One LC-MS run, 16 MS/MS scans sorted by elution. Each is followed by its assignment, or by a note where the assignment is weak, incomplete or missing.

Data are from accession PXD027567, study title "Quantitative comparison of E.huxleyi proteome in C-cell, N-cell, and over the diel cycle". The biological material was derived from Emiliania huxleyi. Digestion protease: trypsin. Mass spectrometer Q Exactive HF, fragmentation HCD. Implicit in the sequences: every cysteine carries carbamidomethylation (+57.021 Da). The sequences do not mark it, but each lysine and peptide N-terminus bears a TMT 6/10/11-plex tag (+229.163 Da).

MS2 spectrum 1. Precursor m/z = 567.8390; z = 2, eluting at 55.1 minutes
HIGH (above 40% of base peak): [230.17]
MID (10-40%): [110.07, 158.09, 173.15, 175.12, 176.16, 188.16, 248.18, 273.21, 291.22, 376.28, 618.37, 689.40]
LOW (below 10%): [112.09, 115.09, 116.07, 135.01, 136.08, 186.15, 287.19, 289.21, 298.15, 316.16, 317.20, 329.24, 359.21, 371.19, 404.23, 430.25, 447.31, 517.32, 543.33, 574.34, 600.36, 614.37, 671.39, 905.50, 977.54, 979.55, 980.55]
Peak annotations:
112.09: immonium R-NH3
158.09: y1-NH3
175.12: y1
230.17: tag ion
289.21: a1
316.16: y3-NH3
317.20: b1
404.23: b2
517.32: b3
600.36: b4-H2O
618.37: b4
671.39: b5-H2O
689.40: b5
Best hit: SSLTAIGTR
Estimated probability: 99%
PTMs: only the fixed ones
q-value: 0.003
Termini: one end was not made by the enzyme
Stretches of unproven order: I6-T8

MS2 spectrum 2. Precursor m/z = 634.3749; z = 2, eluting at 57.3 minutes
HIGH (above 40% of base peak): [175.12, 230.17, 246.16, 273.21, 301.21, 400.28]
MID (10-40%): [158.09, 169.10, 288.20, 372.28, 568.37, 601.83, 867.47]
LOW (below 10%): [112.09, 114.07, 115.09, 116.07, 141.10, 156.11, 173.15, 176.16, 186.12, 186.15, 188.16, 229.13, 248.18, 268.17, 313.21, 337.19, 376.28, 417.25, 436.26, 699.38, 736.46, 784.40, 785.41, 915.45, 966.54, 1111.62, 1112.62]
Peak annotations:
112.09: immonium R-NH3
141.10: int. PA-CO
158.09: y1-NH3
169.10: int. PA
175.12: y1
229.13: y2-NH3
230.17: tag ion
246.16: y2
268.17: int. VPA
273.21: a1
301.21: b1
337.19: int. PAPA
372.28: a2
400.28: b2
436.26: int. PAPAV
568.37: b4
699.38: y7
736.46: b6
867.47: y9
966.54: y10
Best hit: AVPAPAVGEAR with an M+1 precursor
Estimated probability: 99%
PTMs: only the fixed ones
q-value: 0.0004
Stretches of unproven order: P3-A4, P5-A6, V7-E9

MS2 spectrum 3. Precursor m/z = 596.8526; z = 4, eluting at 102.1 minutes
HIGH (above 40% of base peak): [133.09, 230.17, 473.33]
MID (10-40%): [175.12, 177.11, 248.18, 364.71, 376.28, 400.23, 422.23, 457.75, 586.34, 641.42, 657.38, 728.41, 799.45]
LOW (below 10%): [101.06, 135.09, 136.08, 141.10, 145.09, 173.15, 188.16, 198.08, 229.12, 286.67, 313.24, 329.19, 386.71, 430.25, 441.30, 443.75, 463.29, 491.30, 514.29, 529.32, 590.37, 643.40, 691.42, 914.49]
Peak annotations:
230.17: tag ion
376.28: y1
430.25: b2
473.33: y2
529.32: b3
586.34: b4
641.42: y4
643.40: y8++
657.38: b5
728.41: b6
799.45: b7
Best hit: AEVGAAAVEAGETKPAPK with an M+1 precursor
Estimated probability: 99%
PTMs: only the fixed ones
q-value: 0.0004
Stretches of unproven order: A1-E2, V8-A10, G11-K14, P15-A16

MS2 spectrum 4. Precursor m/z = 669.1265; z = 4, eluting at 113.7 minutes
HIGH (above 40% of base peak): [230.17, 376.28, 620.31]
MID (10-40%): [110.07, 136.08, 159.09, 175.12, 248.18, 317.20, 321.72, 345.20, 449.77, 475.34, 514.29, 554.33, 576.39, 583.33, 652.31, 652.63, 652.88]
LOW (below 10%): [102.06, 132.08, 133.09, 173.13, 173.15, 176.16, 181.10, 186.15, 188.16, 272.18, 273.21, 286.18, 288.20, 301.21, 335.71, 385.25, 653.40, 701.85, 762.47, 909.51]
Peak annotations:
102.06: immonium E
159.09: immonium W
230.17: tag ion
286.18: b3++
335.71: b4++
376.28: y1
385.25: b5++
449.77: b6++
475.34: y2
514.29: b7++
554.33: b3-NH3
576.39: y3
652.63: parent-CH4SO++++
652.88: parent-CH4SO++++ M+1
653.40: b4-NH3
762.47: y4
909.51: y5
Best hit: RGQVVEEINRPGTPM(ox)WTVK with an M+2 precursor
Estimated probability: 80%
Also possible: RGQVVEEINRP(ox)GTPMWTVK with an M+2 precursor, probability 15%
The doubt is over which residue is modified.

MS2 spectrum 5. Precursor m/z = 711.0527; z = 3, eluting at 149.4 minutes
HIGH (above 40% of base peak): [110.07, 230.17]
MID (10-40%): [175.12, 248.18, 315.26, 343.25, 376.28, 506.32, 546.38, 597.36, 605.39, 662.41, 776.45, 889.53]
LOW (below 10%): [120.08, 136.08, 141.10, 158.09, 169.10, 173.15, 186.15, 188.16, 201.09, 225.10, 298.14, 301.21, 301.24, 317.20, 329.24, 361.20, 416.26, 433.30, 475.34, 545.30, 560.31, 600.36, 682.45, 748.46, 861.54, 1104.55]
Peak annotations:
110.07: immonium H
136.08: immonium Y
158.09: y1-NH3
175.12: y1
225.10: int. HS
230.17: tag ion
315.26: a1
343.25: b1
416.26: y3
506.32: b2
545.30: y4
605.39: b3
662.41: b4
748.46: a5
776.45: b5
861.54: a6
889.53: b6
1104.55: y9
Best hit: LYVGNLHSEITEEQLR with an M+1 precursor
Estimated probability: 99%
PTMs: only the fixed ones
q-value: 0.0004
Stretches of unproven order: S8-E12, Q14-L15

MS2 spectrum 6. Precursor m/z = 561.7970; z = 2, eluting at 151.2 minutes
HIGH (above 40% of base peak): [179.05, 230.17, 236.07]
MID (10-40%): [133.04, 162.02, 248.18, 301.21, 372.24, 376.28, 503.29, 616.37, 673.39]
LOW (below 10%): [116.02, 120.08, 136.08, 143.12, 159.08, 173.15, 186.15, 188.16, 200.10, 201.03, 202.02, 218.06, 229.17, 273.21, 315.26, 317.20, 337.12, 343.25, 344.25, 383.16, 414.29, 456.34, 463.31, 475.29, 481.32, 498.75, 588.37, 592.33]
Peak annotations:
133.04: immonium C(cam)
159.08: int. TG
179.05: y1
218.06: y2-H2O
230.17: tag ion
236.07: y2
273.21: a1
301.21: b1
337.12: y3
344.25: a2
372.24: b2
475.29: a3
503.29: b3
588.37: a4
616.37: b4
673.39: b5
Best hit: AAMLGITGC
Estimated probability: 99%
PTMs: only the fixed ones
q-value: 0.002
Termini: one end was not made by the enzyme
Stretches of unproven order: none

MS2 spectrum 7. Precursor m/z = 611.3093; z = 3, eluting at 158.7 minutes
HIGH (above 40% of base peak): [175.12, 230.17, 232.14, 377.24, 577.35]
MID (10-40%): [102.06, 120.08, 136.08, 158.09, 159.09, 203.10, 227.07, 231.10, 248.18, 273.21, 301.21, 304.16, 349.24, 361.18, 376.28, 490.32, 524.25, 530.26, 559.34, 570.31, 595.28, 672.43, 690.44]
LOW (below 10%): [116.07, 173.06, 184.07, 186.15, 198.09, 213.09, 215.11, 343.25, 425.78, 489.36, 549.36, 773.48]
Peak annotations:
102.06: immonium E
120.08: immonium F
136.08: immonium Y
158.09: y1-NH3
173.06: int. DG
175.12: y1
203.10: int. TE-CO
213.09: int. TE-H2O
215.11: y2-NH3
230.17: tag ion
231.10: int. TE
232.14: y2
349.24: a1
361.18: y3
377.24: b1
490.32: b2
524.25: y4
549.36: a3
559.34: b3-H2O
577.35: b3
595.28: y5
672.43: b4-H2O
690.44: b4
773.48: b5-H2O
Best hit: FLSLTEDGGSAYEGR with an M+1 precursor
Estimated probability: 99%
PTMs: only the fixed ones
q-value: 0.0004
Stretches of unproven order: T5-S10

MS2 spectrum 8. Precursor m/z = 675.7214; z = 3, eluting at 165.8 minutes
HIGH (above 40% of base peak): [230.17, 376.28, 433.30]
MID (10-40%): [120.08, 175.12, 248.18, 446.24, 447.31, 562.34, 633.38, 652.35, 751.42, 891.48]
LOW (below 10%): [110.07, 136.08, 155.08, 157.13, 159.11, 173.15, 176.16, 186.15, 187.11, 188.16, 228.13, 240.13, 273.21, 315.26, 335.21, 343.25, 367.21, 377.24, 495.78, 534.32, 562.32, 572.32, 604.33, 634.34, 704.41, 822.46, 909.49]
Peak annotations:
136.08: immonium Y
230.17: tag ion
376.28: y1
433.30: y2
562.34: y3
633.38: y4
634.34: b4-H2O
652.35: b4
704.41: y5
751.42: b5
822.46: b6
891.48: b7-H2O
909.49: b7
Best hit: YGTTVASVQALAAEGK with an M+1 precursor
Estimated probability: 99%
PTMs: only the fixed ones
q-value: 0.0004
Stretches of unproven order: Y1-T4, V8-L11

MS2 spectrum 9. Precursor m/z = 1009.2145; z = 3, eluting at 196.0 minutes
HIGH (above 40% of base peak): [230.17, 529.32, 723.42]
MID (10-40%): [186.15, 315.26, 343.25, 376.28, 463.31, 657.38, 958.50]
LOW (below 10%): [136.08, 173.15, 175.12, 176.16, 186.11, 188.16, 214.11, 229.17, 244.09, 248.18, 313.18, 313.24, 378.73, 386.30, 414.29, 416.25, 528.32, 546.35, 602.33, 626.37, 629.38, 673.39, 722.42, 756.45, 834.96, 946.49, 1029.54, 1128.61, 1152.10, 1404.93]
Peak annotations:
136.08: immonium Y
230.17: tag ion
244.09: int. DQ
315.26: a1
343.25: b1
376.28: y1
386.30: a2
414.29: b2
463.31: y2
529.32: b3
602.33: int. KED
626.37: y3
629.38: a4
657.38: b4
723.42: y4
756.45: b5
834.96: y10++
958.50: b7
1029.54: b8
1128.61: b9
Best hit: LADQVSDAVLDACLKEDPYSK with an M+1 precursor
Estimated probability: 99%
PTMs: only the fixed ones
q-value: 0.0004
Stretches of unproven order: S6-D7, L10-D11, A12-D17

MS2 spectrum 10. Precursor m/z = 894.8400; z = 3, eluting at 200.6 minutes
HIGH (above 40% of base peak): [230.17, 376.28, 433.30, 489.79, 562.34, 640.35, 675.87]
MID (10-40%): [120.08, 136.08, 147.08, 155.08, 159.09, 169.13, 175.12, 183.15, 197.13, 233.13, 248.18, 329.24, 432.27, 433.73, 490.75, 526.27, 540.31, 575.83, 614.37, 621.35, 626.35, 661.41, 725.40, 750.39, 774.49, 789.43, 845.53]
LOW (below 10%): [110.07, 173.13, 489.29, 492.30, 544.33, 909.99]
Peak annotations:
120.08: immonium F
230.17: tag ion
376.28: y1
432.27: b3++
433.30: y2
489.79: b4++
540.31: b5++
544.33: y3-H2O
562.34: y3
575.83: b6++
640.35: b7++
661.41: y4
675.87: b8++
725.40: b9++
774.49: y5
789.43: b10++
845.53: y6
909.99: y16++
Best hit: KFEDTAEAVQSATALVEGK with an M+1 precursor
Estimated probability: 99%
PTMs: only the fixed ones
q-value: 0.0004
Stretches of unproven order: K1-E3, S11-T13

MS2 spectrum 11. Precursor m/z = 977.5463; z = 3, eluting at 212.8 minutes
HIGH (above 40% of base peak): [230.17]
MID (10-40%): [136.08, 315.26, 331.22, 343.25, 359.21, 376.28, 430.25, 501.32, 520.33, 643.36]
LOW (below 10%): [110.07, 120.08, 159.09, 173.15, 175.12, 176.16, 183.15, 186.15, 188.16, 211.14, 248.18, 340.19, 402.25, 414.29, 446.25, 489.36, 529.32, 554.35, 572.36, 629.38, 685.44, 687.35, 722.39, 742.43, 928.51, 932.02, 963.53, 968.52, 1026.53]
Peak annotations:
120.08: immonium F
136.08: immonium Y
230.17: tag ion
315.26: a1
343.25: b1
376.28: y1
414.29: b2
501.32: b3
520.33: y3
554.35: b4-H2O
572.36: b4
629.38: int. DGKV
685.44: b5
722.39: y5
932.02: b14++
963.53: b7
968.52: y7
Best hit: IASALYDGKVDAAEVFVSDGSK with an M+1 precursor
Estimated probability: 99%
PTMs: only the fixed ones
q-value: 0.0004
Stretches of unproven order: Y6-D7, G8-E14, F16-V17, S18-D19, G20-S21

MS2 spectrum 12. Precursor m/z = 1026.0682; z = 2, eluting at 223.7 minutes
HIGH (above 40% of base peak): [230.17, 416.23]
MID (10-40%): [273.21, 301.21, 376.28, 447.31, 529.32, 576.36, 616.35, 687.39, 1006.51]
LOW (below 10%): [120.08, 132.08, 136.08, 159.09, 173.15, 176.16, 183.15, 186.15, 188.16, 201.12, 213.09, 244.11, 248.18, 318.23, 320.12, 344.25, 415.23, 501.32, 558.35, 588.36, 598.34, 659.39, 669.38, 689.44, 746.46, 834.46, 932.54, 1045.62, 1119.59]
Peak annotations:
120.08: immonium F
159.09: immonium W
201.12: int. IS
230.17: tag ion
244.11: int. WG
273.21: a1
301.21: b1
320.12: int. FGD
376.28: y1
416.23: b2
447.31: y2
501.32: a3
529.32: b3
558.35: y3-H2O
576.36: y3
588.36: a4
598.34: b4-H2O
616.35: b4
659.39: a5
669.38: b5-H2O
687.39: b5
689.44: y4
746.46: y5
834.46: b6
932.54: y6
1006.51: b8
1045.62: y7
1119.59: b9
Best hit: ADISAFGDIWGIEAK
Estimated probability: 99%
PTMs: only the fixed ones
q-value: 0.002
Termini: one end was not made by the enzyme
Stretches of unproven order: G7-D8

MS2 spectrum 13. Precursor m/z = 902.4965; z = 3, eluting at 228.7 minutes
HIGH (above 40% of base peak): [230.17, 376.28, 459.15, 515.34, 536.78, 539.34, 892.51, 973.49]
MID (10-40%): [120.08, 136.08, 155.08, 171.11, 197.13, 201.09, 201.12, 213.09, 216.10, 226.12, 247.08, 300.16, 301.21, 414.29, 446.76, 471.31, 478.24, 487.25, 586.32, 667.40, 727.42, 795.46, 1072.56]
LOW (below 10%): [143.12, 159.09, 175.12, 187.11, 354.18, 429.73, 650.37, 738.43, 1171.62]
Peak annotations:
136.08: immonium Y
143.12: int. VA-CO
155.08: int. PG
171.11: int. VA
201.09: int. AE
201.12: int. IS
213.09: int. PD
216.10: int. SQ
226.12: int. PGA
230.17: tag ion
247.08: int. DM
300.16: int. VAE
301.21: b1
354.18: int. PGAQ
376.28: y1
414.29: b2
446.76: y6++
459.15: int. PDMD
515.34: b3
539.34: y2
650.37: y3-NH3
667.40: y3
727.42: b5
738.43: y4
795.46: y5
892.51: y6
973.49: b7
1072.56: b8
1171.62: b9
Best hit: ALTPDMDVVAEISQLPGAQYK with an M+1 precursor
Estimated probability: 99%
PTMs: only the fixed ones
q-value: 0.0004
Stretches of unproven order: P4-D5, M6-D7, A10-L15

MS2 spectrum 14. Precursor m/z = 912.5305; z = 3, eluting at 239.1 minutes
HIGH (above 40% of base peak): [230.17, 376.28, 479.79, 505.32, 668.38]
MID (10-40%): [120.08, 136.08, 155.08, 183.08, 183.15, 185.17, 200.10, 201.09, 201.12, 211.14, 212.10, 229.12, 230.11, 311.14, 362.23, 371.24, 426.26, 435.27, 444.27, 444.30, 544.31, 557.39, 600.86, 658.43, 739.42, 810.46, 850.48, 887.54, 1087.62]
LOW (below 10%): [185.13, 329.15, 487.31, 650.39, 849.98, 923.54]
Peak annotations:
136.08: immonium Y
183.08: int. AE-H2O
185.13: int. AL
200.10: int. QA
201.09: int. AE
201.12: int. VE-CO
212.10: int. TQ-H2O
229.12: int. VE
230.11: int. TQ
230.17: tag ion
311.14: int. QAE-H2O
329.15: int. QAE
376.28: y1
444.30: b2
487.31: y2-H2O
505.32: y2
557.39: b3
658.43: b4
668.38: y3
739.42: y4
810.46: y5
887.54: b6
923.54: y6
1087.62: b8
Best hit: TLLTTQAELVEAQALLAAYEK with an M+1 precursor
Estimated probability: 99%
PTMs: only the fixed ones
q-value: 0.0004
Stretches of unproven order: T1-L2, T5-Q6, A7-E8, L9-L15

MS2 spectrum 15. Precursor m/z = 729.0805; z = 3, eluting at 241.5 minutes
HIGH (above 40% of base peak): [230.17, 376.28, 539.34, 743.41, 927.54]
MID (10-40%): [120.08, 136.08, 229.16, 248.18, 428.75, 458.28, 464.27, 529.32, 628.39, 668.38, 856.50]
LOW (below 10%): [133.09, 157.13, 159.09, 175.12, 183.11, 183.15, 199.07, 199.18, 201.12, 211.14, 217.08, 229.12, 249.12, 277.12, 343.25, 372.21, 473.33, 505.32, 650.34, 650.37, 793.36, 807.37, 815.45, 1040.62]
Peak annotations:
120.08: immonium F
136.08: immonium Y
183.11: int. LS-H2O
199.07: int. SE-H2O
201.12: int. LS
217.08: int. SE
229.12: int. DL
230.17: tag ion
249.12: int. EF-CO
277.12: int. EF
343.25: b1
376.28: y1
458.28: b2
529.32: b3
539.34: y2
628.39: b4
650.37: y3-H2O
668.38: y3
743.41: b5
815.45: y4
856.50: b6
927.54: b7
1040.62: b8
Best hit: LDAVDLALLSEFEYK with an M+1 precursor
Estimated probability: 99%
PTMs: only the fixed ones
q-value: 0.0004
Stretches of unproven order: L9-E11

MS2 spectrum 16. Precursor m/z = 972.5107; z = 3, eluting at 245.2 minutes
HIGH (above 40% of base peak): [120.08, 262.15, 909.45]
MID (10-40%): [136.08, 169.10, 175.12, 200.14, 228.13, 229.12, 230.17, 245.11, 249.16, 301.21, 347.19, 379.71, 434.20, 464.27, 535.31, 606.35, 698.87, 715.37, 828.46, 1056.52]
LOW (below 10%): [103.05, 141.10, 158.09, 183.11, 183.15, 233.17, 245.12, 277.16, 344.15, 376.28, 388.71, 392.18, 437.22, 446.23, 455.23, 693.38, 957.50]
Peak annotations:
120.08: immonium F
136.08: immonium Y
141.10: int. PA-CO
158.09: y1-NH3
169.10: int. PA
175.12: y1
200.14: int. LN-CO
228.13: int. LN
229.12: int. LD
230.17: tag ion
245.12: y2-NH3
249.16: int. LY-CO
262.15: y2
277.16: int. LY
301.21: b1
392.18: int. YLD
434.20: y4
464.27: b2
535.31: b3
606.35: b4
693.38: b5
715.37: y7
828.46: y8
909.45: b7
957.50: y9
1056.52: b8
Best hit: AYAASTDFLNLYLDAVELPAIGDSR with an M+1 precursor
Estimated probability: 99%
PTMs: only the fixed ones
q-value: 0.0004
Stretches of unproven order: T6-D7, L9-V16, P19-I21, G22-D23